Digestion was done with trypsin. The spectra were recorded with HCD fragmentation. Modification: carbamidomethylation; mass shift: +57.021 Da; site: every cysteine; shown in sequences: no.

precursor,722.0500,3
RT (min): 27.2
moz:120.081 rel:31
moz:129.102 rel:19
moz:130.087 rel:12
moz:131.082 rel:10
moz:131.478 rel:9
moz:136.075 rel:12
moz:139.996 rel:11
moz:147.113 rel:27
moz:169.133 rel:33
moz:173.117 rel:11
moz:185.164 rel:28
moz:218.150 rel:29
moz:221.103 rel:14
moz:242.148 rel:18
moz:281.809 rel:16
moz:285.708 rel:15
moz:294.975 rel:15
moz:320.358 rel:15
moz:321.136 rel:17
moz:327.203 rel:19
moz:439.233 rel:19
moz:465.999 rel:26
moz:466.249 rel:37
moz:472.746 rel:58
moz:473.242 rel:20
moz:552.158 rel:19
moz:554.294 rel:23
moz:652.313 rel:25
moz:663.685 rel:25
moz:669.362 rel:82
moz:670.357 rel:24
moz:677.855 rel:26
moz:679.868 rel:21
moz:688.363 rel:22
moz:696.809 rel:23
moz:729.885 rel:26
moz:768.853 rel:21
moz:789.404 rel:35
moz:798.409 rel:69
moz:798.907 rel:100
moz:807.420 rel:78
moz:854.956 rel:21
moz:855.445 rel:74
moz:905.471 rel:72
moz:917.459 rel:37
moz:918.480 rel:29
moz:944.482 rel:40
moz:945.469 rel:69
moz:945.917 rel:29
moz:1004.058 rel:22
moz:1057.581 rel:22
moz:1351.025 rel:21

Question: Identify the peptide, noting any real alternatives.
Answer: TGPVTLHTQTAIHFAEQ(deam)IAK, probability 99%

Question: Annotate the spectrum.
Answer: y14²⁺+i 798.91, y18³⁺ 669.36, y16²⁺ 905.47, y14²⁺ 798.41, y8²⁺ 472.75, y8 944.48, b17²⁺ 917.46, y7-H2O 789.40, imm. F 120.08, b9-NH3 918.48, y2 218.15, y1 147.11, y13²⁺ 729.89, b13-H2O²⁺ 670.36, b11²⁺ 554.29, y9 1057.58, y15²⁺ 854.96, y1-H2O 129.10, y1-NH3 130.09, a2 131.08